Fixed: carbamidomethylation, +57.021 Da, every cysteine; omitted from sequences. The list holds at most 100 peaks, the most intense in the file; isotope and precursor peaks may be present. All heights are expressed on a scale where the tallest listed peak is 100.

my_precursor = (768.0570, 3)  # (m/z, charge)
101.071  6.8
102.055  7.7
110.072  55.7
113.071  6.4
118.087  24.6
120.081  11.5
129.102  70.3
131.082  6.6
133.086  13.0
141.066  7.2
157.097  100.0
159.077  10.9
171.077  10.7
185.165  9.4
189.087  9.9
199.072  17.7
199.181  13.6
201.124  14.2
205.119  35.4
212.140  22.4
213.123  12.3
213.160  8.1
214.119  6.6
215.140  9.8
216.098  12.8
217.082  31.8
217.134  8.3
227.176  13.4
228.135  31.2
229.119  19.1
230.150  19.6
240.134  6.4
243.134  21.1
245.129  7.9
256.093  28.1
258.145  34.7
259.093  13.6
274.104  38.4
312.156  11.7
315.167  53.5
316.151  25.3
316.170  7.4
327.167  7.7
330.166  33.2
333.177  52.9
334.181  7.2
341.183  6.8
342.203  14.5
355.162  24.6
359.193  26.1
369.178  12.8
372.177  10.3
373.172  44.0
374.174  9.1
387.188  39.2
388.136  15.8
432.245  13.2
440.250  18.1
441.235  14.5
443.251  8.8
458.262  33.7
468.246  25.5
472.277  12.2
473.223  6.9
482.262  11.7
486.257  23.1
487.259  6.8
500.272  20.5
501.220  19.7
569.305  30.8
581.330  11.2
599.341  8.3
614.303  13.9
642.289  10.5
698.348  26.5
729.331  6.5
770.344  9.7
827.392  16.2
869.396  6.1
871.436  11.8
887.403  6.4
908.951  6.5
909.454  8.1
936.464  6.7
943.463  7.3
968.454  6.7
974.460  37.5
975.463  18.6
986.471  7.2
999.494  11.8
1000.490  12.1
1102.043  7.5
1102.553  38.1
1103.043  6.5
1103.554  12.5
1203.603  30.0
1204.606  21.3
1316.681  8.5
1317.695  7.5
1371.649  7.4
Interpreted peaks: 118.087 y(1); 205.119 y(2); 333.177 y(3); 432.245 y(4); 569.305 y(5); 698.348 y(6); 827.392 y(7); 974.460 y(8); 1102.553 y(9); 1203.603 y(10); 1316.681 y(11); 908.951 y(15)++; 1102.043 y(19)++; 157.097 b(2); 258.145 b(3); 373.172 b(4); 486.257 b(5); 599.341 b(6); 986.471 b(9); 315.167 y(3)-H2O; 316.151 y(3)-NH3; 240.134 b(3)-H2O; 355.162 b(4)-H2O; 468.246 b(5)-H2O; 581.330 b(6)-H2O; 968.454 b(9)-H2O; 129.102 a(2); 230.150 a(3); 458.262 a(5); 131.082 int GT-CO; 141.066 int GT-H2O; 159.077 int GT; 189.087 int TD-CO; 199.072 int TD-H2O; 199.181 int LL-CO; 201.124 int DL-CO; 215.140 int IT; 216.098 int QS; 217.082 int TD; 227.176 int LL; 228.135 int VQ; 229.119 int DL; 243.134 int LE; 256.093 int GTD-H2O; 259.093 int EE; 274.104 int GTD; 312.156 int TDL-H2O; 330.166 int TDL; 342.203 int DLL; 372.177 int LEE; 387.188 int GTDL; 388.136 int EEE; 443.251 int TDLL; 472.277 int EITK; 473.223 int EEIT; 501.220 int LEEE; 101.071 imm(Q); 102.055 imm(E); 110.072 imm(H); 120.081 imm(F); 316.170 y(3)-H2O M+1; 334.181 y(3) M+1; 374.174 b(4) M+1; 487.259 b(5) M+1; 909.454 y(15)++ M+1; 975.463 y(8) M+1; 1103.554 y(9) M+1; 1204.606 y(10) M+1; 1317.695 y(11) M+1
Suggested sequence: VGTDLLEEEITKFEEHVQSV
Posterior probability: 99%
Modifications: none | Elemental formula: C101H160N24O37 | Theoretical neutral mass: 2301.1376 Da | Mass error: +5.0 ppm | Matched intensity: 81% | Precursor neutral mass: 2301.149 Da | Residues the ladder does not order: none

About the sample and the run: Sample organism: Homo sapiens. Sample details: clinical group: histologically normal; time: adult; material: monocytes; extract: basic reversed-phase peptide fractionation; method: basic reversed-phase fractionation, LTQ Orbitrap Velos; fraction: 03. Ions fragmented via HCD.